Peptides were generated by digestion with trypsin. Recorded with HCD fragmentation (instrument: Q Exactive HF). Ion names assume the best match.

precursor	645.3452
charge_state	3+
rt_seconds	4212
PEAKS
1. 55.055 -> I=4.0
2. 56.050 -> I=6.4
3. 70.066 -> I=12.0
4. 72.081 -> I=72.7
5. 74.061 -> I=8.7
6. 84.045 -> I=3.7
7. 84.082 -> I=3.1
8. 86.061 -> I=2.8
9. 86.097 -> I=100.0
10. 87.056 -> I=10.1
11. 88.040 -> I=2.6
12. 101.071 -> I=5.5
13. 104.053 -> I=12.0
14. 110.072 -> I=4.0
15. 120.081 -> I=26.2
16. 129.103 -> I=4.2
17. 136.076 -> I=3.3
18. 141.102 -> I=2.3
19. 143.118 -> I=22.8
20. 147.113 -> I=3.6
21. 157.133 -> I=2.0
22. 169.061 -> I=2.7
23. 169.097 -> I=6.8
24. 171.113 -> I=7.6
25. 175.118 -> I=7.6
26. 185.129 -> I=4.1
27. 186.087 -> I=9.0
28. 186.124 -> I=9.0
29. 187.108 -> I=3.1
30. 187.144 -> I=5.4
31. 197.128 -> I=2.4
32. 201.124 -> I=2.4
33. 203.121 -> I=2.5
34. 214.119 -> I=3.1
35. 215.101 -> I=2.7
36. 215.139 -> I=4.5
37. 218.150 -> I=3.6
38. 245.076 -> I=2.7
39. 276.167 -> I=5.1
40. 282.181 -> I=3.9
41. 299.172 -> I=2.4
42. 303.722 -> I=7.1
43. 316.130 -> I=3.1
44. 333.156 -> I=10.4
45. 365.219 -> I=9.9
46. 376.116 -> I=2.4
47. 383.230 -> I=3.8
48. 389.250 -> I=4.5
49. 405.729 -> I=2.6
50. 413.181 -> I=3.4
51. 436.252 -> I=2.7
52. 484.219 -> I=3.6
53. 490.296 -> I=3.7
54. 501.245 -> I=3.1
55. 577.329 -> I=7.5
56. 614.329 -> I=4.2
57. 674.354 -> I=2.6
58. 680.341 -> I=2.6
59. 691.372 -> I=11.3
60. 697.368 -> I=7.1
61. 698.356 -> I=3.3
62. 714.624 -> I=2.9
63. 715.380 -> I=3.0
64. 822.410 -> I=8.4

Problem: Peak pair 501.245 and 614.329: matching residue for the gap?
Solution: The step is 113.084; leucine or isoleucine (L/I) has residue mass 113.084 and matches it.

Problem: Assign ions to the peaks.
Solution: 175.118 -> y1, 276.167 -> y2, 389.250 -> y3, 490.296 -> y4, 577.329 -> y5, 691.372 -> y6, 822.410 -> y7, 186.087 -> b2, 333.156 -> b3, 501.245 -> b5, 614.329 -> b6, 715.380 -> b7, 186.124 -> y3-H2O++, 169.061 -> b2-NH3, 316.130 -> b3-NH3, 413.181 -> b4-NH3, 484.219 -> b5-NH3, 697.368 -> b7-H2O, 698.356 -> b7-NH3, 101.071 -> a1, 141.102 -> internal-PA-CO, 157.133 -> internal-AL-CO, 169.097 -> internal-PA, 185.129 -> internal-AL, 187.144 -> internal-LT-CO, 197.128 -> internal-LT-H2O, 214.119 -> internal-NV, 215.139 -> internal-LT, 282.181 -> internal-PAL, 299.172 -> internal-LAN, 383.230 -> internal-PALT, 70.066 -> imm(P), 72.081 -> imm(V), 74.061 -> imm(T), 84.045 -> imm(Q-NH3), 86.097 -> imm(L/I), 87.056 -> imm(N), 104.053 -> imm(M), 120.081 -> imm(F)

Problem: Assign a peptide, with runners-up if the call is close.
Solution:
1) QGFPALTLANVMNSTLTR - near certain, 99%

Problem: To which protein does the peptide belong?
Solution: Glutamine--fructose-6-phosphate aminotransferase [isomerizing] (R53137_KAKDMLNK_00555, A0ABM9MRT9), residues 369 to 386; the same sequence is also encoded elsewhere (other genes: 1).

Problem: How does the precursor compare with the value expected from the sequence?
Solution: The mass error is +2.4 ppm, as the calculated m/z is 645.3437.